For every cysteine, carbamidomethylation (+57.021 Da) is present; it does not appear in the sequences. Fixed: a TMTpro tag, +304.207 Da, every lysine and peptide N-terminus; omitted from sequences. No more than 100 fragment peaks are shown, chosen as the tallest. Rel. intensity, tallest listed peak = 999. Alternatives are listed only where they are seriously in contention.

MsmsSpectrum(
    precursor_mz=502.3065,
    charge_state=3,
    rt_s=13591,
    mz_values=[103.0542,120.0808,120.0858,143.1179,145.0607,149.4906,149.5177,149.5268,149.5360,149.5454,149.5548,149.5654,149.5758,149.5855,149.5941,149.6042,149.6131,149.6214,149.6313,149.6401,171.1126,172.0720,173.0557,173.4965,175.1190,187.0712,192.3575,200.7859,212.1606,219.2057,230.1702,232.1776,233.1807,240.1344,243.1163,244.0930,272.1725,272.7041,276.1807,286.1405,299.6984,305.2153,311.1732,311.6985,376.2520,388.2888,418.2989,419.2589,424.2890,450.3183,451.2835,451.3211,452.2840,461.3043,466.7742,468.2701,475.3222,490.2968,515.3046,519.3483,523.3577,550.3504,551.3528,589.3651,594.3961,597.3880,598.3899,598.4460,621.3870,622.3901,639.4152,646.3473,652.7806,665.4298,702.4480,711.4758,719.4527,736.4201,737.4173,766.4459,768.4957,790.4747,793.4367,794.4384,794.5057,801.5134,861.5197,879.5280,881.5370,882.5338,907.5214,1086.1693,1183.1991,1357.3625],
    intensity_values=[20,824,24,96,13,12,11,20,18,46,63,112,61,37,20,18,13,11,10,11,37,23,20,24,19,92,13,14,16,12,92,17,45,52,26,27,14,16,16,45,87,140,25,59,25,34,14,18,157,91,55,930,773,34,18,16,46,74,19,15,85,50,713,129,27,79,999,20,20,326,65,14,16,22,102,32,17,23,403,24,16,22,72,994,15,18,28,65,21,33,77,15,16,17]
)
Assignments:
- 451.32: y1
- 598.39: y2
- 299.70: y2++
- 711.48: y3
- 768.50: y4
- 452.28: b1
- 551.35: b2
- 622.39: b3
- 737.42: b4
- 794.44: b5
- 907.52: b6
- 424.29: a1
- 523.36: a2
- 594.40: a3
- 766.45: a5
- 879.53: a6
- 143.12: internal-VA-CO
- 145.06: internal-DG-CO
- 171.11: internal-VA
- 173.06: internal-DG
- 187.07: internal-AD
- 244.09: internal-ADG
- 286.14: internal-VAD
- 120.08: immonium F
- 305.22: intact tag
Best match: FVADGIFK
Probability correct: 99%
Other candidates: nothing close
Modified residues: only the fixed ones | Chemical formula: C60[13C]14H115N11[15N]4O17 | Calculated mass: 1503.8946 Da | Mass error: +2.0 ppm | Explained intensity: 76% | Cleavages seen: 7 of 7 | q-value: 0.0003 | From protein: Small ribosomal subunit protein uS3 (Rps3, P62908) | Protein's organism: Mus musculus | Neutral mass: 1503.898 Da | Residues the ladder does not order: none

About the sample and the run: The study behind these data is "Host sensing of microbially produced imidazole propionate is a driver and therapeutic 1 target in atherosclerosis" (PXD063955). The sample was taken from Mus musculus. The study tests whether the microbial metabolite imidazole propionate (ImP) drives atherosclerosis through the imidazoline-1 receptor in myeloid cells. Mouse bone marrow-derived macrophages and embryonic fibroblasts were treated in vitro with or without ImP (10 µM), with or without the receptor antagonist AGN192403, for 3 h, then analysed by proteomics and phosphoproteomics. The proteins underwent trypsin digestion. The fragmentation method was HCD, and the measurements were made on Orbitrap Fusion.